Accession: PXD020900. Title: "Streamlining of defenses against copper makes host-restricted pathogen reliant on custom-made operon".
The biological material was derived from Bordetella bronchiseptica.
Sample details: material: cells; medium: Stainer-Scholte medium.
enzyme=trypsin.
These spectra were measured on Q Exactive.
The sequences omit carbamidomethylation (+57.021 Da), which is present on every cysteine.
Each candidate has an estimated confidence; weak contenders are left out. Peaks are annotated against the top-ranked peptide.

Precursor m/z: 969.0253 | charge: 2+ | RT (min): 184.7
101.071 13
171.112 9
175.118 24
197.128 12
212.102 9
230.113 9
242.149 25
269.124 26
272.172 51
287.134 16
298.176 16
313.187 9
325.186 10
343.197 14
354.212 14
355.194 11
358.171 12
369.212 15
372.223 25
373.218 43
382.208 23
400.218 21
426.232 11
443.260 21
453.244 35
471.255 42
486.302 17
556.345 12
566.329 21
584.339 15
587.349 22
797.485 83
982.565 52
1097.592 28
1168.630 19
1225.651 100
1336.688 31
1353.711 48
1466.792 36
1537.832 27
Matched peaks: 101.071 a_2+; 171.112 GL internal; 175.118 y_1+; 212.102 b_3-H2O+; 230.113 b_3+; 242.149 LQ internal; 269.124 b_4-H2O+; 272.172 y_2+; 287.134 b_4+; 313.187 ALQ internal; 343.197 ATGL internal; 372.223 a_5+; 373.218 y_3+; 382.208 b_5-H2O+; 400.218 b_5+; 443.260 a_6+; 453.244 b_6-H2O+; 471.255 b_6+; 486.302 y_4+; 556.345 a_7+; 566.329 b_7-H2O+; 584.339 b_7+; 587.349 y_5+; 797.485 y_7+; 982.565 y_9+; 1097.592 y_10+; 1168.630 y_11+; 1225.651 y_12+; 1336.688 y_13-NH3+; 1353.711 y_13+; 1466.792 y_14+; 1537.832 y_15+
Proposed peptide: GATGLALQGADGQPLTLTPR
Confidence: 0.99
Precursor error: -0.9 ppm
Bond coverage: 15 of 19
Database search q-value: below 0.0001
From protein: N-acetyltransferase YedL (L490_0141, A0ABR4RLJ6)
Residues: 131-150
Taxon: Bordetella bronchiseptica
Observed mass: 1936.036 Da